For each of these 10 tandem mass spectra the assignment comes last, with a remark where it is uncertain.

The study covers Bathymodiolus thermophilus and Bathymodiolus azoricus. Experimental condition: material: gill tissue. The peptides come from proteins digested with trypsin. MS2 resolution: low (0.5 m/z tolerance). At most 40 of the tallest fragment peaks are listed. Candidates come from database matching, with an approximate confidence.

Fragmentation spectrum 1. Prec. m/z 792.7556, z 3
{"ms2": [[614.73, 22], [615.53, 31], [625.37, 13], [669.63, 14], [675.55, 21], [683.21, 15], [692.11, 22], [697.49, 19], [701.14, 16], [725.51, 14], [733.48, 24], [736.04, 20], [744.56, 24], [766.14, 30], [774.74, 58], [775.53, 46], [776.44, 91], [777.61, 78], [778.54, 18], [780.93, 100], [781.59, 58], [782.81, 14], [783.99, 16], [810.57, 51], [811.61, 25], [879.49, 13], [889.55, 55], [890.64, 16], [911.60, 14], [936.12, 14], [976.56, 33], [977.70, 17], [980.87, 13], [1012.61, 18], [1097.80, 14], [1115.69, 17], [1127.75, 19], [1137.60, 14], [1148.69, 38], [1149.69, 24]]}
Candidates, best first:
  LNLKDIITTDTN[+0.9840]GSITDAASLAK | strong
Bonds covered: 11 of 22 | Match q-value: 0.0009
Fragment annotation: y7 675.55 | y8 776.44 | y9 889.55 | y10 976.56 | y12 1148.69 | y13 2+ 625.37 | y14 2+ 683.21 | y15 2+ 733.48 | y16 2+ 783.99 | b6 697.49 | b7 810.57 | b8 911.60 | b9 1012.61 | b10 1127.75 | b13 2+ 701.14 | b14 2+ 744.56 | b22 2+ 1115.69 | b13-H2O 2+ 692.11 | b7 13C 811.61 | y9 13C 890.64 | y10 13C 977.70 | y12 13C 1149.69

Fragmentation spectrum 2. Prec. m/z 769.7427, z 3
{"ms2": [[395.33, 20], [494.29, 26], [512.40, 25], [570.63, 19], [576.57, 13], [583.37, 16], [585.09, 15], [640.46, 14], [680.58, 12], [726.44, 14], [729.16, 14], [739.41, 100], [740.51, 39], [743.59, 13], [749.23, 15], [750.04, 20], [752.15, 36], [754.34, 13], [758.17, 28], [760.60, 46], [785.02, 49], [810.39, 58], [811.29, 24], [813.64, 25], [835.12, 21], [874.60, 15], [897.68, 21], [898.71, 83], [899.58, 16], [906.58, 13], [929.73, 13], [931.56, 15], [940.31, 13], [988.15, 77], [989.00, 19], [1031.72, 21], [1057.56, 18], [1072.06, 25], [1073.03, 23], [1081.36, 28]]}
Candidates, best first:
  LIVSVPTSNSGITDIAGN[+0.9840]AYSVK | weak
Fragment annotation: y7 739.41 | y8 810.39 | y11 2+ 570.63 | y18 2+ 898.71 | b5 512.40 | b12 2+ 585.09 | b16 2+ 785.02 | b17 2+ 813.64 | b20 2+ 988.15 | b21 2+ 1031.72 | b22 2+ 1081.36 | b4-H2O 395.33 | b5-H2O 494.29 | b19-H2O 2+ 897.68 | b22-H2O 2+ 1072.06 | b19 2+ or y9-NH3 906.58 | y7 13C 740.51 | y8 13C 811.29

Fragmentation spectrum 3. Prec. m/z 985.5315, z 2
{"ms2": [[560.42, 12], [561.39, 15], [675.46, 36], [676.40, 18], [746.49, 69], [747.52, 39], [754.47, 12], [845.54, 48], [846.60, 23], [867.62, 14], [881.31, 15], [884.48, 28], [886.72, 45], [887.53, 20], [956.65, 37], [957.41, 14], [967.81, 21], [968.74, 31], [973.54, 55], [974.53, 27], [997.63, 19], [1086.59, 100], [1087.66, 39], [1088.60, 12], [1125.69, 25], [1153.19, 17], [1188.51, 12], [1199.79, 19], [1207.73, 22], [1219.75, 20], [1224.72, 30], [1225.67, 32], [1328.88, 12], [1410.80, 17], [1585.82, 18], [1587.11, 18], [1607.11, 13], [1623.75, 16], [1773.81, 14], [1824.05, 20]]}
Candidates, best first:
  VVAN[+0.9840]GSNQIIQVADGGVLSK | moderate
  VVANGSNQ[+0.9840]IIQVADGGVLSK | very weak
  VVANGSN[+0.9840]QIIQVADGGVLSK | very weak
Fragment annotation (first sequence): y6 560.42 | y7 675.46 | y8 746.49 | y9 845.54 | y10 973.54 | y11 1086.59 | y12 1199.79 | y16 1585.82 | y18 2+ 886.72 | b9 884.48 | b10 997.63 | b11 1125.69 | b12 1224.72 | b14 1410.80 | b19 1824.05 | b8-NH3 754.47 | b9-NH3 867.62 | b12-NH3 1207.73 | y7 13C 676.40 | y8 13C 747.52 | y9 13C 846.60 | y10 13C 974.53 | y11 13C 1087.66

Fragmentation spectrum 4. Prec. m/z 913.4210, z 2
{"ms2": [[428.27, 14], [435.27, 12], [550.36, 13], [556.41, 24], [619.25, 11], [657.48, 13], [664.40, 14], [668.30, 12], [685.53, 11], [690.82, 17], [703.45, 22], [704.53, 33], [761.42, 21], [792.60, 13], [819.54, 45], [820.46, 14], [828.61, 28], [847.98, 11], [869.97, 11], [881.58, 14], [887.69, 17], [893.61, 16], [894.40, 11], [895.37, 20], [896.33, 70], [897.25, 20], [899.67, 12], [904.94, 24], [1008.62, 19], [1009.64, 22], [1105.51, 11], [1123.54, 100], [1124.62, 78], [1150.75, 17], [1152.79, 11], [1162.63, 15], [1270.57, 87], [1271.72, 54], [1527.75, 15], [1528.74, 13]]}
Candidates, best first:
  GLQEQFN[+0.9840]DTQNDFIR | strong
  GLQEQFNDTQ[+0.9840]NDFIR | very weak
Bonds covered: 11 of 14 | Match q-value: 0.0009
Fragment annotation (first sequence): y3 435.27 | y4 550.36 | y5 664.40 | y6 792.60 | y7 893.61 | y8 1008.62 | y9 1123.54 | y10 1270.57 | y12 1527.75 | y13 2+ 828.61 | b4 428.27 | b5 556.41 | b6 703.45 | b10 1162.63 | y9-H2O 1105.51 | y13-H2O 2+ 819.54 | b6-H2O 685.53 | y9 13C 1124.62 | y10 13C 1271.72 | y12 13C 1528.74

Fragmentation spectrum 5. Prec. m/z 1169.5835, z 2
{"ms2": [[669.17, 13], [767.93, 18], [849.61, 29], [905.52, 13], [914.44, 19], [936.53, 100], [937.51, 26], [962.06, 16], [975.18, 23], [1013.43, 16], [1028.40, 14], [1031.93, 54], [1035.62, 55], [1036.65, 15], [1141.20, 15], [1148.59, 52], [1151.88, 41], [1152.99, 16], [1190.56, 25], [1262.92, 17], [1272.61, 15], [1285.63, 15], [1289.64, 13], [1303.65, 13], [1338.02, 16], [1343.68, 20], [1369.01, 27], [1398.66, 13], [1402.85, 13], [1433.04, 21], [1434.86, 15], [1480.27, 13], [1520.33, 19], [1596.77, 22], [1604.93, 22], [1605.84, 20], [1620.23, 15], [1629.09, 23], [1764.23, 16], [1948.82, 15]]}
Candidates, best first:
  IYIN[+0.9840]GGDGDGNLIVSSTNTSIAR | moderate
  IYINGGDGDGN[+0.9840]LIVSSTNTSIAR | very weak
Fragment annotation (first sequence): y8 849.61 | y9 936.53 | y10 1035.62 | y11 1148.59 | y16 1604.93 | y20 2+ 975.18 | y21 2+ 1031.93 | b12 1190.56 | b13 1303.65 | b14 1402.85 | b13-H2O 1285.63 | y9 13C 937.51 | y10 13C 1036.65 | y16 13C 1605.84

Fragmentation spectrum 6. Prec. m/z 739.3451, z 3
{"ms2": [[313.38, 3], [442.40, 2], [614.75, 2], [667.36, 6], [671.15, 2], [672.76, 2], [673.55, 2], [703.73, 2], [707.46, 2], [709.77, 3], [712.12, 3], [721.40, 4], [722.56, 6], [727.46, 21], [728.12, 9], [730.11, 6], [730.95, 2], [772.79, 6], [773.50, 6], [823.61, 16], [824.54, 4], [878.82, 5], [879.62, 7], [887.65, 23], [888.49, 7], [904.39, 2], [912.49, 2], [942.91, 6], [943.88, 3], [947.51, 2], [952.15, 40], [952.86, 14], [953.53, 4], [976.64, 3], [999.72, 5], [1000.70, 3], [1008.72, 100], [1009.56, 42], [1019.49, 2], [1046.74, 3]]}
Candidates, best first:
  AQLEQTTSEYDM[+15.9949]EKLQER isolated at M+1 | strong
Bonds covered: 7 of 17 | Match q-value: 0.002
Fragment annotation: y5 673.55 | y11 2+ 722.56 | y12 2+ 772.79 | y13 2+ 823.61 | y14 2+ 887.65 | y15 2+ 952.15 | y16 2+ 1008.72 | b3 313.38 | b4 442.40 | b6 671.15

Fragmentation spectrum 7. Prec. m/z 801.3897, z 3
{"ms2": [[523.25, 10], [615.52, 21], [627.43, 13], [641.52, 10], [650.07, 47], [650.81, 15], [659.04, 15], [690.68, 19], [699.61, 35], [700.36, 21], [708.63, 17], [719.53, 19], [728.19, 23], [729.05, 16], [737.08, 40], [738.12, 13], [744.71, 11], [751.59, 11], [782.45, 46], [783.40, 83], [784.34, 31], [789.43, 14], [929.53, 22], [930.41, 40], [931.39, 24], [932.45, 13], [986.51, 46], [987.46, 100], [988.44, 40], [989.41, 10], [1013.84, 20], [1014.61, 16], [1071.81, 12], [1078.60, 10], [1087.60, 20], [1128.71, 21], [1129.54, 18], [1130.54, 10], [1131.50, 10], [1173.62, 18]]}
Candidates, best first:
  TTLKNDNDDIVSVGFPYFN[+0.9840]NK | weak
  TTLKNDNDDIVSVGFPYFNN[+0.9840]K | weak
Fragment annotation (first sequence): y4 523.25 | y6 783.40 | y7 930.41 | y8 987.46 | y10 1173.62 | b11 2+ 615.52 | b12 2+ 659.04 | b13 2+ 708.63 | b14 2+ 737.08 | b19 2+ 1071.81 | b20 2+ 1128.71 | b12-H2O 2+ 650.07 | b13-H2O 2+ 699.61 | y6 13C 784.34 | y7 13C 931.39 | y8 13C 988.44

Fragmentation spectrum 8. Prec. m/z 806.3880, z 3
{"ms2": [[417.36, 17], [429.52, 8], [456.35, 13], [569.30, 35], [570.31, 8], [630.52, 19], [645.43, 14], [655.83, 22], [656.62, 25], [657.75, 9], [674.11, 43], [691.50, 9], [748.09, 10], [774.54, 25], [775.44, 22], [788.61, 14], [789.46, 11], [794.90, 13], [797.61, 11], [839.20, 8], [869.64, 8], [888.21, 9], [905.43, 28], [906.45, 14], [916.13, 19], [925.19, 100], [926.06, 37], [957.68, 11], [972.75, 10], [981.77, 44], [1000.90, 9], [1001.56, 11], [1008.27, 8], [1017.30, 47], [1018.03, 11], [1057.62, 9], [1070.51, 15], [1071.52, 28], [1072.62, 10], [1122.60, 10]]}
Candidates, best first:
  GDIVAIN[+0.9840]GQAMSPASVMEDLNQR | moderate
  GDIVAINGQ[+0.9840]AMSPASVMEDLNQR | very weak
Fragment annotation (first sequence): y3 417.36 | y5 645.43 | y6 774.54 | y7 905.43 | y11 2+ 630.52 | y12 2+ 674.11 | y15 2+ 839.20 | y17 2+ 925.19 | y18 2+ 981.77 | y19 2+ 1017.30 | b5 456.35 | b6 569.30 | b9 869.64 | b11 1071.52 | y17-H2O 2+ 916.13 | y19-H2O 2+ 1008.27 | b16-H2O 2+ 748.09 | b6 13C 570.31 | y7 13C 906.45 | b11 13C 1072.62

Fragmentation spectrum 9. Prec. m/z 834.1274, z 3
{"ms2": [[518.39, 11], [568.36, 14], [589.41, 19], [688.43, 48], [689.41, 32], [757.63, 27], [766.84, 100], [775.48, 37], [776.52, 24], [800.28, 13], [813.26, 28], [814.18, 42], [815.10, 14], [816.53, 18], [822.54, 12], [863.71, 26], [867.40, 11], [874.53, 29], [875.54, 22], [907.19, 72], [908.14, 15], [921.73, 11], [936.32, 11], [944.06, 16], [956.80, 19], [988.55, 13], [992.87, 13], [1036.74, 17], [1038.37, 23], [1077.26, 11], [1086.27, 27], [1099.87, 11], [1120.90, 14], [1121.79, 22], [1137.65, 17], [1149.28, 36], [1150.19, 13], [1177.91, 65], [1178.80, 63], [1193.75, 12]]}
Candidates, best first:
  KYIIAPN[+0.9840]GLQVGEEIVSGNSVAIK | moderate
  KYIIAPNGLQ[+0.9840]VGEEIVSGNSVAIK | very weak
Fragment annotation (first sequence): y7 688.43 | y8 775.48 | y9 874.53 | y19 2+ 956.80 | b4 518.39 | b5 589.41 | b14 2+ 757.63 | b15 2+ 814.18 | b16 2+ 863.71 | b17 2+ 907.19 | b19 2+ 992.87 | b23 2+ 1177.91 | y8 13C 776.52

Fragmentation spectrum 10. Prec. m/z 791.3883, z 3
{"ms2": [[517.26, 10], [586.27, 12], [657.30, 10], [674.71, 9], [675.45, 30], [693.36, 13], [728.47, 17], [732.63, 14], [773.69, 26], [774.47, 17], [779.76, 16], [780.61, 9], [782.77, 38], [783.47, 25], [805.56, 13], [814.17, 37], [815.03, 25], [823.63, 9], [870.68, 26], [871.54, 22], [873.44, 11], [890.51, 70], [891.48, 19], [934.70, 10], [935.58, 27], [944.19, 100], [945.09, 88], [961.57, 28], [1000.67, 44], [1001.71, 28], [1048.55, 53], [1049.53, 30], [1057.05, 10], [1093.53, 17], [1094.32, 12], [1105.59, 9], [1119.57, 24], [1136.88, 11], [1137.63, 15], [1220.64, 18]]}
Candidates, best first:
  VSNAIFIYDKDGNQM[+15.9949]AN[+0.9840]VDLK | weak
  VSN[+0.9840]AIFIYDKDGNQM[+15.9949]ANVDLK | very weak
  VSNAIFIYDKDGN[+0.9840]QM[+15.9949]ANVDLK | very weak
  VSNAIFIYDKDGNQ[+0.9840]M[+15.9949]ANVDLK | very weak
Fragment annotation (first sequence): y8 935.58 | y12 2+ 675.45 | y14 2+ 814.17 | y16 2+ 944.19 | y17 2+ 1000.67 | y19 2+ 1093.53 | b14 2+ 783.47 | b19 2+ 1057.05 | b7-NH3 728.47 | b8-H2O 890.51